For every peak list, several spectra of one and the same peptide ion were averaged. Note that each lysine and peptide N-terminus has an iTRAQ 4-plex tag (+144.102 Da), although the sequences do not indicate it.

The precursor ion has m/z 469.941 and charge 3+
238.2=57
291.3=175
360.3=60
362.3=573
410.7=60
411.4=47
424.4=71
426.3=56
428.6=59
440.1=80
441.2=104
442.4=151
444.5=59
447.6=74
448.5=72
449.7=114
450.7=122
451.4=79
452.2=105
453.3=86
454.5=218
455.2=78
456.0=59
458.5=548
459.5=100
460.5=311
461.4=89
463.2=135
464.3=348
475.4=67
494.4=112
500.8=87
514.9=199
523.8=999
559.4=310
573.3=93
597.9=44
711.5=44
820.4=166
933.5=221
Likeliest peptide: EFLNGDLIAK
Confidence: 0.99
PTMs: only the fixed ones; Monoisotopic mass: 1406.8013 Da; Intensity explained: 60%; Cleavages seen: 5 of 9
Peak identities:
238.2=57 y3^2
291.3=175 y1
360.3=60 unknown
362.3=573 y2
410.7=60 b6^2
411.4=47 unknown
424.4=71 unknown
426.3=56 unknown
428.6=59 unknown
440.1=80 unknown
441.2=104 unknown
442.4=151 unknown
444.5=59 unknown
447.6=74 unknown
448.5=72 unknown
449.7=114 unknown
450.7=122 unknown
451.4=79 unknown
452.2=105 unknown
453.3=86 unknown
454.5=218 unknown
455.2=78 unknown
456.0=59 unknown
458.5=548 b7-H2O^2
459.5=100 unknown
460.5=311 unknown
461.4=89 unknown
463.2=135 unknown
464.3=348 precursor-H2O^3
475.4=67 y3
494.4=112 y8^2
500.8=87 unknown
514.9=199 b8-H2O^2
523.8=999 b8^2
559.4=310 b9^2
573.3=93 unknown
597.9=44 unknown
711.5=44 unknown
820.4=166 b6
933.5=221 b7

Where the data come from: Species sampled: Arabidopsis thaliana. Fragmentation used: CID. Fragment masses are of low resolution, good to about 0.5 m/z.